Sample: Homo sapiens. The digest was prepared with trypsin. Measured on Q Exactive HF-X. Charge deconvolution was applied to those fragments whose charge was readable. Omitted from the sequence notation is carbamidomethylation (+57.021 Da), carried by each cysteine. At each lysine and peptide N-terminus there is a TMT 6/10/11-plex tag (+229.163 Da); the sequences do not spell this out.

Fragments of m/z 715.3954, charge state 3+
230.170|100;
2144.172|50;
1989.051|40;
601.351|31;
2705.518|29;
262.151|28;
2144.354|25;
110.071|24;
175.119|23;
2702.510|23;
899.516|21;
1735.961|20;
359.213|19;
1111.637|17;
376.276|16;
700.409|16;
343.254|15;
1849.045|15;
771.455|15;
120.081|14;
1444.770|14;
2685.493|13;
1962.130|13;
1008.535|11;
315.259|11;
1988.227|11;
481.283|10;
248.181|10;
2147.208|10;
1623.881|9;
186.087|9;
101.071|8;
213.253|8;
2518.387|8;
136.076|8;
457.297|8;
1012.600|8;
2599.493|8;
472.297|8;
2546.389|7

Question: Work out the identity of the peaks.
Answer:
mz,ion
120.081,imm. F
230.170,cleaved tag
359.213,b1
376.276,y1
472.297,b2
700.409,b4
1111.637,y5
1444.770,y8
2144.172,prec

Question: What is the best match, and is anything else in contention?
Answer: EILDAFDKMCSK, very strong, 99%